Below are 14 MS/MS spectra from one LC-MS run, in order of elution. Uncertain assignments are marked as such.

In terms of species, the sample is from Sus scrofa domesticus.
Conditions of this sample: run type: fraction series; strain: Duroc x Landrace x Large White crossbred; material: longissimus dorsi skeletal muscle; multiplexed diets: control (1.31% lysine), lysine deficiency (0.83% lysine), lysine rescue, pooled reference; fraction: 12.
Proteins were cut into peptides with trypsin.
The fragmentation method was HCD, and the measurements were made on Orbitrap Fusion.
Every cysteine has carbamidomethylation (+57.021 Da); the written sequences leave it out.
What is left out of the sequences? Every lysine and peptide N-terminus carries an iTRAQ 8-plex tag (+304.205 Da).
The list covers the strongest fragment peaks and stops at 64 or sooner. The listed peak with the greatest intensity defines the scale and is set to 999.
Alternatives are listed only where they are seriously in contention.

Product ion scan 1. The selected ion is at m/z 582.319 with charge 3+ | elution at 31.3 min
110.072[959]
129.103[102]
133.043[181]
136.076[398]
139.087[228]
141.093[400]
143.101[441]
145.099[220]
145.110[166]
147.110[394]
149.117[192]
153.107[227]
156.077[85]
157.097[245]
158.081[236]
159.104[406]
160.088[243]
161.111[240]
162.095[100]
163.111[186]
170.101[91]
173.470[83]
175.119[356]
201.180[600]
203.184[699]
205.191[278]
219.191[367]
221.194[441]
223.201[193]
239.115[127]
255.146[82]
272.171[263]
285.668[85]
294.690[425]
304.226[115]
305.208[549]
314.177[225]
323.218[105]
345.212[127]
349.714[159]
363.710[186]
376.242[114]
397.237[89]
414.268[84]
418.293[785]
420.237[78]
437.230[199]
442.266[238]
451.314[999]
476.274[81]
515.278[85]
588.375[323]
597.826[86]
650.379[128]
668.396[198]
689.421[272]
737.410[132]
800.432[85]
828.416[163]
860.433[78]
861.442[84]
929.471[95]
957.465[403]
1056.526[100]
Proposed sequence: LYSCEVTHK, 0.99
Explained intensity: 37%
Observed mass: 1743.935 Da
Stretches of unproven order: Y2-S3
Ions assigned: {"y(1)": 451.31, "y(2)": 588.38, "y(2)++": 294.69, "y(3)": 689.42, "y(3)++": 345.21, "b(1)": 418.29, "b(3)": 668.40, "b(4)": 828.42, "b(5)": 957.47, "b(6)": 1056.53, "b(3)-H2O": 650.38, "H immonium": 110.07, "C(cam) immonium": 133.04, "Y immonium": 136.08, "whole tag": 305.21}

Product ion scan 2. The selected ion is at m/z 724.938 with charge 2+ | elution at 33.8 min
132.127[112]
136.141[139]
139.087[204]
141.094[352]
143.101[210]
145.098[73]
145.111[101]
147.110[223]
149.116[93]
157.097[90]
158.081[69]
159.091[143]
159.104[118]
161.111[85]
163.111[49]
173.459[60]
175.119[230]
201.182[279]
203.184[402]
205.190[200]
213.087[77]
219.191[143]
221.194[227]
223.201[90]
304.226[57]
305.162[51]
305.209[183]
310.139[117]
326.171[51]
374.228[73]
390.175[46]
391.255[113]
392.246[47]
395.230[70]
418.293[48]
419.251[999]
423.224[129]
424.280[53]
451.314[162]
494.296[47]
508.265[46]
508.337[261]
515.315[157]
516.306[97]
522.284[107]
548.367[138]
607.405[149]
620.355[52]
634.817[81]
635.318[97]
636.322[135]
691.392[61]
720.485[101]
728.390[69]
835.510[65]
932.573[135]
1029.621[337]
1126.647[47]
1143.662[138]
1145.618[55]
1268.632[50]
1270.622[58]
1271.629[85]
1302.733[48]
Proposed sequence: NPPDIVGK as its M+1 isotope, 0.99
Explained intensity: 36%
Observed mass: 1447.861 Da (M+1 peak)
Stretches of unproven order: none
Ions assigned: {"y(1)": 451.31, "y(2)": 508.34, "y(3)": 607.41, "y(4)": 720.49, "y(5)": 835.51, "y(6)": 932.57, "y(7)": 1029.62, "y(7)++": 515.32, "b(1)": 419.25, "b(2)": 516.31, "b(4)": 728.39, "a(1)": 391.26, "internal-PPD": 310.14, "internal-PDI": 326.17, "internal-PPDI": 423.22, "whole tag": 305.21}

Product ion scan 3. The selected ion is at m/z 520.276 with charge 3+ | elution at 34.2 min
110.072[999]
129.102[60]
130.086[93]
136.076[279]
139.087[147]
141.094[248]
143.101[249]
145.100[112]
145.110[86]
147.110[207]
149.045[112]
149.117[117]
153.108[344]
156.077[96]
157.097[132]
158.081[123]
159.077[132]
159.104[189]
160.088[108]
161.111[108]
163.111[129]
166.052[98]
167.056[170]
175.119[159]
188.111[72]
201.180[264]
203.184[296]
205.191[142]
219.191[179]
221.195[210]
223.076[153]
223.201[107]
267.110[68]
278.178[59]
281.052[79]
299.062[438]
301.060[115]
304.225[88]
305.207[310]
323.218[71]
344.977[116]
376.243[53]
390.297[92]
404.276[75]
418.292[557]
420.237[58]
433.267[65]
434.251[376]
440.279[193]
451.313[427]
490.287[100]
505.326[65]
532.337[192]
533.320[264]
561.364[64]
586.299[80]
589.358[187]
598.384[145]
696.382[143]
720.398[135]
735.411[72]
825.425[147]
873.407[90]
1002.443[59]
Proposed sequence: LHEGTEYTFR as its M+2 isotope, 0.40
Observed mass: 1557.806 Da (M+2 peak)
Ions assigned: {"y(1)": 175.12, "y(4)": 586.30, "y(7)": 873.41, "y(8)": 1002.44, "b(1)": 418.29, "b(2)++": 278.18, "a(1)": 390.30, "H immonium": 110.07, "Y immonium": 136.08}

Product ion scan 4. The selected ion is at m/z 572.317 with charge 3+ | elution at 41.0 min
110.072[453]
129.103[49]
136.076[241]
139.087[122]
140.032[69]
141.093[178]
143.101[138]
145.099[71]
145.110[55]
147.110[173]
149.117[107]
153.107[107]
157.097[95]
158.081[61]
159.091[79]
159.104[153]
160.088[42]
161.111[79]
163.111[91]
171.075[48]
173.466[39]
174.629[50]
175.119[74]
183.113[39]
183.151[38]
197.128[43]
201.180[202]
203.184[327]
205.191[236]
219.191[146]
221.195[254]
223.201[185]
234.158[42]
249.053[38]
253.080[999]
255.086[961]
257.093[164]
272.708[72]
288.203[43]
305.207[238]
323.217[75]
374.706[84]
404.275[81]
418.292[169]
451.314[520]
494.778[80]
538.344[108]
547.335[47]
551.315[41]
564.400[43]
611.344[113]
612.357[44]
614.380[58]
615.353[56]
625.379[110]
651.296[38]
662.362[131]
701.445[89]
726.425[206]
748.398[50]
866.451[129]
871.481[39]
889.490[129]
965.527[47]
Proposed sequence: IEDFGVHCK as its M+2 isotope, 0.99
Explained intensity: 19%
Observed mass: 1713.929 Da (M+2 peak)
Stretches of unproven order: F4-G5
Ions assigned: {"y(1)": 451.31, "y(2)": 611.34, "y(3)": 748.40, "y(3)++": 374.71, "b(1)": 418.29, "b(2)": 547.34, "b(3)": 662.36, "b(5)": 866.45, "b(6)": 965.53, "H immonium": 110.07}

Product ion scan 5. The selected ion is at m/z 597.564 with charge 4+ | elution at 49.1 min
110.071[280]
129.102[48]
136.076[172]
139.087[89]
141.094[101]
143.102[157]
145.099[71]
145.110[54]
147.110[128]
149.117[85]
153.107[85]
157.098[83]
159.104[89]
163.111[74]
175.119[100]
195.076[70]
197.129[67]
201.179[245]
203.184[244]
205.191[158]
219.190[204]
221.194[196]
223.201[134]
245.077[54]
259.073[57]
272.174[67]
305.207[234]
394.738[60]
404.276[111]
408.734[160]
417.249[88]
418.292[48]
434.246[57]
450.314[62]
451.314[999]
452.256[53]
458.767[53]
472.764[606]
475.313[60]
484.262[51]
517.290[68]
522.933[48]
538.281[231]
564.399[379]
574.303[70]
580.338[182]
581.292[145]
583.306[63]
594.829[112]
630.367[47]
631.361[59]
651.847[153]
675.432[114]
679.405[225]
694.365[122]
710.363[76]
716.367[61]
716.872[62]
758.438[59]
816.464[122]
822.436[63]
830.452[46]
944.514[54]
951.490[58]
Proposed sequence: FQVHQMLNEM[Oxidation]DELK as its M+1 isotope, 0.99
Explained intensity: 45%
Observed mass: 2386.227 Da (M+1 peak)
Stretches of unproven order: F1-Q2, M10-E12
Ions assigned: {"y(1)": 451.31, "y(2)": 564.40, "b(2)": 580.34, "b(3)": 679.41, "b(4)": 816.46, "b(4)++": 408.73, "b(5)": 944.51, "b(5)++": 472.76, "b(6)++": 538.28, "b(7)++": 594.83, "b(8)++": 651.85, "b(9)++": 716.37, "y(3)-H2O": 675.43, "internal-DE": 245.08, "H immonium": 110.07, "b(9)++ iso1": 716.87}

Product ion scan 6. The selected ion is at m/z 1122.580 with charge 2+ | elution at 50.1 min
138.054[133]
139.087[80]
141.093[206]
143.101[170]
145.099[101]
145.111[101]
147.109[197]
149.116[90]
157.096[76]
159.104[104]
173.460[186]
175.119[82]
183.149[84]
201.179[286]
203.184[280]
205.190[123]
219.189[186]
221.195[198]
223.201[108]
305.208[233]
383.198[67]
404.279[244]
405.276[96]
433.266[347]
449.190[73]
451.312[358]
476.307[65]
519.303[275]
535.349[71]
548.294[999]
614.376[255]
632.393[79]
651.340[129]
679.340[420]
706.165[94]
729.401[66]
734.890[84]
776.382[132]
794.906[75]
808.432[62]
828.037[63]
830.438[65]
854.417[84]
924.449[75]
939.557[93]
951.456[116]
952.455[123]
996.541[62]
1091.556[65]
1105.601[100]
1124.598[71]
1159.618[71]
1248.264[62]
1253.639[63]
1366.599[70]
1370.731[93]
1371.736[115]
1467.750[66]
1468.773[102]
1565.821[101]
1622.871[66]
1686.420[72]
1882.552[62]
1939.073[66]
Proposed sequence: QDMPPPGGYGPIDYK as its M+1 isotope, 0.99
Explained intensity: 38%
Observed mass: 2243.145 Da (M+1 peak)
Stretches of unproven order: P6-G8, G10-I12
Ions assigned: {"y(1)": 451.31, "y(2)": 614.38, "y(3)": 729.40, "y(6)": 996.54, "y(7)": 1159.62, "y(10)": 1370.73, "y(11)": 1467.75, "b(1)": 433.27, "b(2)": 548.29, "b(3)": 679.34, "b(4)": 776.38, "a(1)": 405.28, "a(3)": 651.34, "whole tag": 305.21, "y(10) iso1": 1371.74}

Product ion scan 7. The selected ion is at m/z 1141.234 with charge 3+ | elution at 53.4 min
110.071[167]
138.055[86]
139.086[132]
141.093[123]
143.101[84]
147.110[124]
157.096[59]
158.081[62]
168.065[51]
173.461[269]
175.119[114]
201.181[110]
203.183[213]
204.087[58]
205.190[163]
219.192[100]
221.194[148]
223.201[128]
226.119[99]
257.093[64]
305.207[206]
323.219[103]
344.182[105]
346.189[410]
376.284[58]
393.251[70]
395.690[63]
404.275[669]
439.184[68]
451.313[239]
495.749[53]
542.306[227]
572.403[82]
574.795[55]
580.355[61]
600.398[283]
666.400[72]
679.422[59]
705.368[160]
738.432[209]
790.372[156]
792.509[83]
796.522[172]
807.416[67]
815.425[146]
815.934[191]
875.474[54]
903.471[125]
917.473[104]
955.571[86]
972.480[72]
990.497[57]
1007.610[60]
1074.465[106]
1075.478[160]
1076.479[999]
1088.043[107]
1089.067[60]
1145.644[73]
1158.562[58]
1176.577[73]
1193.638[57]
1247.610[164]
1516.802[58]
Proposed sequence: TSCHISWAPPEN[Deamidated]DGGSQVTHYIVEK, 0.60; TSCHISWAPPENDGGSQ[Deamidated]VTHYIVEK, 0.15; TSCHISWAPPENDGGSQVTHYIVEK as its M+1 isotope, 0.10
The extra dalton could be deamidation or an isotope peak.
Observed mass: 3420.680 Da
Ions assigned (best match): {"y(1)": 451.31, "y(2)": 580.36, "y(3)": 679.42, "y(4)": 792.51, "y(5)": 955.57, "y(17)++": 1088.04, "b(4)": 790.37, "b(4)++": 395.69, "b(5)": 903.47, "b(6)": 990.50, "b(6)++": 495.75, "b(7)": 1176.58, "b(8)": 1247.61, "y(14)-H2O++": 917.47, "b(6)-H2O": 972.48, "b(7)-H2O": 1158.56, "H immonium": 110.07}

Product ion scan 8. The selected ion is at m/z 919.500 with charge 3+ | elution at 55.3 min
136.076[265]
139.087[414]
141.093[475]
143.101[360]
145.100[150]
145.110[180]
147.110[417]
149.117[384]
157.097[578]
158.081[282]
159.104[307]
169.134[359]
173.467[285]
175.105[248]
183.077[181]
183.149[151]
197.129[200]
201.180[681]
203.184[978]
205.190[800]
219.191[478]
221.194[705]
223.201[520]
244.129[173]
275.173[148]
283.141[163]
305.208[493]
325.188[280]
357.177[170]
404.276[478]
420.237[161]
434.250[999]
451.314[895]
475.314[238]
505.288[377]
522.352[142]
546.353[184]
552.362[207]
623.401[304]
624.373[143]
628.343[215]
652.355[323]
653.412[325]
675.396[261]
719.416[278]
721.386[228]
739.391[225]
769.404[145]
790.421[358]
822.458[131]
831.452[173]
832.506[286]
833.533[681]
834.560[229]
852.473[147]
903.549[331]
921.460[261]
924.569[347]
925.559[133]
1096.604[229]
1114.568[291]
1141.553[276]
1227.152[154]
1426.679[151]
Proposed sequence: VAAEN[Deamidated]MYGVGEPVQATPITAK as its M+1 isotope, 0.85
Explained intensity: 23%
Observed mass: 2755.478 Da (M+1 peak)
Stretches of unproven order: Y7-G8, V9-E11, P12-T16, P17-I18
Ions assigned: {"y(1)": 451.31, "y(2)": 522.35, "y(3)": 623.40, "y(5)": 833.53, "b(1)": 404.28, "b(2)": 475.31, "b(3)": 546.35, "b(4)": 675.40, "b(5)": 790.42, "b(6)": 921.46, "b(8)": 1141.55, "b(11)": 1426.68, "internal-PVQ": 325.19, "Y immonium": 136.08}

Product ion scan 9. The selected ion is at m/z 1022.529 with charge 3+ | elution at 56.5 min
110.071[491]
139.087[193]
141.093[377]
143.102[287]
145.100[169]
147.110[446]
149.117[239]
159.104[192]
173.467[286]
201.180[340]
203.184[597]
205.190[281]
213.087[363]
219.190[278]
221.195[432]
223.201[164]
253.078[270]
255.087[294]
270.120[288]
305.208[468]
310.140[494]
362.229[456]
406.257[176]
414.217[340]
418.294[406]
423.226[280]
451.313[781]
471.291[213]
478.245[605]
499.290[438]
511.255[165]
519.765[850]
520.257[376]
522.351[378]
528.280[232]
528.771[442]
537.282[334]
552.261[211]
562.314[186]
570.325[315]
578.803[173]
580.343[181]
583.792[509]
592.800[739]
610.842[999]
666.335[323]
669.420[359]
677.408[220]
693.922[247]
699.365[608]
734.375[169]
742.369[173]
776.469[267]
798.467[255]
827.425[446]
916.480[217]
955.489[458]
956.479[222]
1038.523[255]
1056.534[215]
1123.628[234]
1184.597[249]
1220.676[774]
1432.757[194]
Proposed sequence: GHAEQQTQFTSLPDPPDIEFAK as its M+1 isotope, 0.99
Explained intensity: 60%
Observed mass: 3064.565 Da (M+1 peak)
Stretches of unproven order: T10-L12, P13-D14, P16-I18
Ions assigned: {"y(1)": 451.31, "y(2)": 522.35, "y(3)": 669.42, "y(4)": 798.47, "y(7)": 1123.63, "y(7)++": 562.31, "y(8)": 1220.68, "y(8)++": 610.84, "y(10)": 1432.76, "b(1)": 362.23, "b(2)": 499.29, "b(3)": 570.33, "b(4)": 699.37, "b(5)": 827.43, "b(5)++": 414.22, "b(6)": 955.49, "b(6)++": 478.25, "b(7)": 1056.53, "b(7)++": 528.77, "b(8)": 1184.60, "b(8)++": 592.80, "b(9)++": 666.34, "b(7)-H2O": 1038.52, "b(7)-H2O++": 519.77, "b(7)-NH3++": 520.26, "b(8)-H2O++": 583.79, "a(2)": 471.29, "internal-PD": 213.09, "internal-PDP": 310.14, "internal-PPDIE": 552.26, "H immonium": 110.07}

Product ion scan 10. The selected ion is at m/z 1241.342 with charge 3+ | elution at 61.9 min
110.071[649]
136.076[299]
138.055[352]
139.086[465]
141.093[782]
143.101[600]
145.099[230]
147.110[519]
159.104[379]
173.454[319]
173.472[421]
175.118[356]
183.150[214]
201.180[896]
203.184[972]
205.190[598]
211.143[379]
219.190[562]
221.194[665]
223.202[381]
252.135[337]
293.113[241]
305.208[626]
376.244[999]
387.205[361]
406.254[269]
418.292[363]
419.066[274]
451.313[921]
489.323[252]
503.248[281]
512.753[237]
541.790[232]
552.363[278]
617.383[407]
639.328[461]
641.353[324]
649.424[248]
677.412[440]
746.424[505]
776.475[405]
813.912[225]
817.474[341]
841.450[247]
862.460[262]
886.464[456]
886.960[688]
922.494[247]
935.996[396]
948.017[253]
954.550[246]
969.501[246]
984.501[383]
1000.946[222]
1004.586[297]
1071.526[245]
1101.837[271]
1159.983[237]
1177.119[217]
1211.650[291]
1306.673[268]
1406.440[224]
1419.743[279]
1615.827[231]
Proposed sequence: ALQEAHQQALDDLQAEEDKVNTLTK as its M+1 isotope, 0.85
Explained intensity: 20%
Observed mass: 3721.004 Da (M+1 peak)
Stretches of unproven order: A5-Q7, Q8-L23
Ions assigned: {"y(1)": 451.31, "y(2)": 552.36, "b(1)": 376.24, "b(2)": 489.32, "b(3)": 617.38, "b(4)": 746.42, "b(7)++": 541.79, "y(16)-H2O++": 1211.65, "H immonium": 110.07, "whole tag": 305.21}

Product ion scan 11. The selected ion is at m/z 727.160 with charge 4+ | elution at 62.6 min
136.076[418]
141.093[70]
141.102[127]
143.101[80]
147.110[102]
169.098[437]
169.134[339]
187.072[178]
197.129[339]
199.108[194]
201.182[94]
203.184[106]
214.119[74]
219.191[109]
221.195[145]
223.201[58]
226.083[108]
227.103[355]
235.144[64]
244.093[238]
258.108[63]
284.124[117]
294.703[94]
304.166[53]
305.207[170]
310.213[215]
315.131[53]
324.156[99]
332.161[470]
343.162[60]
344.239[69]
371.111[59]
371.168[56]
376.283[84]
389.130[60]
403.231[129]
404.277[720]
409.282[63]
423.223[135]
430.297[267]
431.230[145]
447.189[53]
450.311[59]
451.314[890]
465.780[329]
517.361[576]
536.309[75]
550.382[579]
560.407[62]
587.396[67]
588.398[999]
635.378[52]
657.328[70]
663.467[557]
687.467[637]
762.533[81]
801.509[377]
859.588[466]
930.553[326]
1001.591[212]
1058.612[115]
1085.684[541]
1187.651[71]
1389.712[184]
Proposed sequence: VLAVNEAGESDPAYVPEPVLVK as its M+1 isotope, 0.99
Explained intensity: 85%
Observed mass: 2904.611 Da (M+1 peak)
Stretches of unproven order: S10-D11, P12-V15, P16-E17
Ions assigned: {"y(1)": 451.31, "y(2)": 550.38, "y(3)": 663.47, "y(4)": 762.53, "y(5)": 859.59, "y(5)++": 430.30, "y(7)": 1085.68, "b(1)": 404.28, "b(2)": 517.36, "b(3)": 588.40, "b(4)": 687.47, "b(5)": 801.51, "b(6)": 930.55, "b(7)": 1001.59, "b(8)": 1058.61, "b(9)": 1187.65, "b(11)": 1389.71, "a(1)": 376.28, "a(3)": 560.41, "internal-PA-CO": 141.10, "internal-PA": 169.10, "internal-VP-CO": 169.13, "internal-GE": 187.07, "internal-VP": 197.13, "internal-PE-CO": 199.11, "internal-VN": 214.12, "internal-NE-H2O": 226.08, "internal-PE": 227.10, "internal-NE": 244.09, "internal-EAG": 258.11, "internal-DPA": 284.12, "internal-PVL": 310.21, "internal-NEA": 315.13, "internal-PEP": 324.16, "internal-PAY": 332.16, "internal-VNE": 343.16, "internal-GESD": 389.13, "internal-VPEP": 423.22, "internal-PAYV": 431.23, "internal-PEPVL": 536.31, "internal-PEPVLV": 635.38, "Y immonium": 136.08}

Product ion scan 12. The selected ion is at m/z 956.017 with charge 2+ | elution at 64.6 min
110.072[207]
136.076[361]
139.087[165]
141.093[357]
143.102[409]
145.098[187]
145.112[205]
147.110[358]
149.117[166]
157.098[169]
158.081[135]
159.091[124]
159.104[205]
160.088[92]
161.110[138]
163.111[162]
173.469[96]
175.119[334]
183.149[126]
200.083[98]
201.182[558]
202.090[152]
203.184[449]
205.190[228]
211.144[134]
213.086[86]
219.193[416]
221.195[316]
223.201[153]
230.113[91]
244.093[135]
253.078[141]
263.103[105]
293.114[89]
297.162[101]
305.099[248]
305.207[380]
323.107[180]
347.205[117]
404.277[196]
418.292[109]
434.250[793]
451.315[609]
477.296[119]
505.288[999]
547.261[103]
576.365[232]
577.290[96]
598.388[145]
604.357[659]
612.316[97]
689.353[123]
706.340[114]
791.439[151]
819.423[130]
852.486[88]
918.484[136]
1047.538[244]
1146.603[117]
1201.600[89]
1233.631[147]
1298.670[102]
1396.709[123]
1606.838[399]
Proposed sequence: PLYSVEVIETETAR, 0.90
Explained intensity: 13%
Observed mass: 1910.019 Da
Stretches of unproven order: P1-L2, T10-E11, T12-A13
Ions assigned: {"y(1)": 175.12, "y(3)": 347.21, "y(5)": 577.29, "y(6)": 706.34, "y(7)": 819.42, "y(8)": 918.48, "y(9)": 1047.54, "y(10)": 1146.60, "y(11)": 1233.63, "y(12)": 1396.71, "Y immonium": 136.08}

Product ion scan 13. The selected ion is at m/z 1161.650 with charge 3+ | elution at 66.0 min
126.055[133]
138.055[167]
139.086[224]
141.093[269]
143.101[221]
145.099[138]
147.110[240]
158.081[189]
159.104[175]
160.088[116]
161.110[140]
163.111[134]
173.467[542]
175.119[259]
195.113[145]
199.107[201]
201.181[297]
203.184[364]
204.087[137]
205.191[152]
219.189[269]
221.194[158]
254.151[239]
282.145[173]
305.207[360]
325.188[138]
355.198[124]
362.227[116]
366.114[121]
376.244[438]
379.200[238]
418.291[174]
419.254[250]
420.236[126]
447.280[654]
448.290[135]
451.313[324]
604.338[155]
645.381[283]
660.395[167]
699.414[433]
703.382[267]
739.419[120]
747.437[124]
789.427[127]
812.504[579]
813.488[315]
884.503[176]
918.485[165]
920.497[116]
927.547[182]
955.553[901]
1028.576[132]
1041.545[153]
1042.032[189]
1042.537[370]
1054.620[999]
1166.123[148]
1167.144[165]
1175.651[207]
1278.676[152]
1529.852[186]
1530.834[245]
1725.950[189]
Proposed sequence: AAPTPAAAVPPPSPGVAPVPTGVFTDIPISNIR as its M+1 isotope, 0.90
Explained intensity: 44%
Observed mass: 3481.928 Da (M+1 peak)
Stretches of unproven order: P3-T4, P5-A6, P11-P14, G15-A17, P18-V23, T25-D26, P28-I32
Ions assigned: {"y(1)": 175.12, "y(6)": 699.41, "y(7)": 812.50, "y(9)": 1028.58, "y(10)": 1175.65, "y(16)": 1725.95, "y(23)++": 1166.12, "b(1)": 376.24, "b(2)": 447.28, "b(4)": 645.38, "b(6)": 813.49, "b(7)": 884.50, "b(8)": 955.55, "b(9)": 1054.62, "b(14)": 1529.85, "internal-PGV": 254.15, "internal-PPS": 282.15, "internal-PGVA": 325.19, "internal-VPTG": 355.20, "internal-PPPS": 379.20}

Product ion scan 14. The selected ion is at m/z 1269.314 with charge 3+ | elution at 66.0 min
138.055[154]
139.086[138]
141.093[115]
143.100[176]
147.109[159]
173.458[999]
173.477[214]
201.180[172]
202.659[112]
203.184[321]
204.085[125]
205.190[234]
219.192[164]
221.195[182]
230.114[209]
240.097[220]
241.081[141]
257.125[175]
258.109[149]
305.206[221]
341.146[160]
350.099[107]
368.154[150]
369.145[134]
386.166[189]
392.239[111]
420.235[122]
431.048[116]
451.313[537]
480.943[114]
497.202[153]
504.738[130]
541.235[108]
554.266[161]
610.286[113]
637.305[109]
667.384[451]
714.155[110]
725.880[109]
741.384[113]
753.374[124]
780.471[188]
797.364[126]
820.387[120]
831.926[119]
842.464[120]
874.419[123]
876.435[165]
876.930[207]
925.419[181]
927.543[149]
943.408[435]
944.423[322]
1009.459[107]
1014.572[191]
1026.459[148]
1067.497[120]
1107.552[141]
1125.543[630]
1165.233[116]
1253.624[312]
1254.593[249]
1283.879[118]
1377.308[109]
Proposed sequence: SEEM[Oxidation]QTVQQEQLLQETQALQQSFLSEK as its M+1 isotope, 0.65; SEEM[Oxidation]QTVQ[Deamidated]QEQLLQETQALQQSFLSEK, 0.10
The extra dalton could be deamidation or an isotope peak.
Observed mass: 3804.920 Da (M+1 peak)
Ions assigned (best match): {"y(1)": 451.31, "y(3)": 667.38, "y(4)": 780.47, "y(5)": 927.54, "y(6)": 1014.57, "y(12)++": 842.46, "b(1)": 392.24, "b(4)": 797.36, "b(5)": 925.42, "b(6)": 1026.46, "b(7)": 1125.54, "b(6)-NH3": 1009.46, "internal-QQE-H2O": 368.15, "internal-QQE": 386.17}